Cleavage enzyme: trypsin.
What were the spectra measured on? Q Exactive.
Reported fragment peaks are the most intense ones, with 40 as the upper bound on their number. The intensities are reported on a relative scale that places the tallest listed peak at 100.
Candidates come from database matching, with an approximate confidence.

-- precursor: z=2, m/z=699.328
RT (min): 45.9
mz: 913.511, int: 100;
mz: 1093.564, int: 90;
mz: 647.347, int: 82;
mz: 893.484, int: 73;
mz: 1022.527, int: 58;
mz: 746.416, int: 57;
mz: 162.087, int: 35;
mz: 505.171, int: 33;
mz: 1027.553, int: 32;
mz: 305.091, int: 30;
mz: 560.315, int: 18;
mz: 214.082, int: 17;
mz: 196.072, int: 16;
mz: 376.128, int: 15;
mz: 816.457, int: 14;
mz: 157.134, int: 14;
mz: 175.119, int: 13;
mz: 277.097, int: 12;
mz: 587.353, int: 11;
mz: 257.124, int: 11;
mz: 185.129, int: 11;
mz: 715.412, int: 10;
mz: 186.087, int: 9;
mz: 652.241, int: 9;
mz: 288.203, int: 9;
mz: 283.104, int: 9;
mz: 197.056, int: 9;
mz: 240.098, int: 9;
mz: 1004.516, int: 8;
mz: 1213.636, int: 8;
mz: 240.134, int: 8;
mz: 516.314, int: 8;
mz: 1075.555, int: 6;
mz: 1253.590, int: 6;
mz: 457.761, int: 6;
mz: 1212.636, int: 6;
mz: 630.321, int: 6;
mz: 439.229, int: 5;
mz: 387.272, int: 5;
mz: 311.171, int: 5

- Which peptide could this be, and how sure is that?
  [Carbamidomethyl]-SC[Carbamidomethyl]AEFVSGSQLR [85%]

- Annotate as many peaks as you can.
  y1 175.119, a2 277.097, y2 288.203, b2 305.091, b3 376.128, b4 505.171, y5 560.315, y6-17 630.321, y6 647.347, b5 652.241, y7 746.416, y8 893.484, y9-18 1004.516, y9 1022.527, y10-18 1075.555, y10 1093.564, y11 1253.590

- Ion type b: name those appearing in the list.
  b2, b3, b4 and b5.

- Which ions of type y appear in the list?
  y1, y2, y5, y6, y7, y8, y9, y10 and y11.

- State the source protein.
  ATP synthase peripheral stalk subunit d, mitochondrial (Atp5pd, Q9DCX2), residues 100 to 111.

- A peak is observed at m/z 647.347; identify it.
  At m/z 647.347 the ion is y6, which denotes the last 6 residues (SGSQLR), charge 1+.